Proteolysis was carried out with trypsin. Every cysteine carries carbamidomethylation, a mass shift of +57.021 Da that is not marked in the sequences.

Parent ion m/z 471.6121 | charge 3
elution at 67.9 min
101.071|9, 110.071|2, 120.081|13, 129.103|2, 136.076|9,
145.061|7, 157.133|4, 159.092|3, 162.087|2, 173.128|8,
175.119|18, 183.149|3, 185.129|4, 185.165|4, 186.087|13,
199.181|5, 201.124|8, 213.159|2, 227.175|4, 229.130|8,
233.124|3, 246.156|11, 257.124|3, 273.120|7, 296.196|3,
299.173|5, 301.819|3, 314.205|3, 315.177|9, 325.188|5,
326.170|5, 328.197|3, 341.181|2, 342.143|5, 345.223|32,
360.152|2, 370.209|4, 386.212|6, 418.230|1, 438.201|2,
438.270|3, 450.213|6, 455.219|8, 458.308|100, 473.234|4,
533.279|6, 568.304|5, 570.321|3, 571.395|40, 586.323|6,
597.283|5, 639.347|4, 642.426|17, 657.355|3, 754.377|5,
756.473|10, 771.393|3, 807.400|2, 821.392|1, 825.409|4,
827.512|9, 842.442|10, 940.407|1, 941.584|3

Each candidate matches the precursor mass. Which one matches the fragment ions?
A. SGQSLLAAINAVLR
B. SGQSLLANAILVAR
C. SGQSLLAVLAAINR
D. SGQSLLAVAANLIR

SGQSLLANAILVAR, listed as B.

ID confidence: confident
Annotation: [(101.071, "immonium Q"), (145.061, "b2"), (157.133, "internal LA-CO"), (173.128, "internal SL-CO"), (175.119, "y1"), (185.129, "internal LA"), (185.165, "internal LV-CO"), (186.087, "internal GQ"), (199.181, "internal LL-CO"), (201.124, "internal SL"), (213.159, "internal LV"), (227.175, "internal LL"), (229.130, "y2-NH3"), (246.156, "y2"), (257.124, "internal ANA"), (273.120, "b3"), (296.196, "internal SLL-H2O"), (299.173, "internal LAN"), (314.205, "internal SLL"), (328.197, "y3-NH3"), (342.143, "b4-H2O"), (345.223, "y3"), (360.152, "b4"), (370.209, "internal LANA"), (455.219, "b5-H2O"), (458.308, "y4"), (473.234, "b5"), (568.304, "b6-H2O"), (571.395, "y5"), (586.323, "b6"), (639.347, "b7-H2O"), (642.426, "y6"), (657.355, "b7"), (754.377, "b8-NH3"), (756.473, "y7"), (771.393, "b8"), (825.409, "b9-NH3"), (827.512, "y8"), (842.442, "b9")]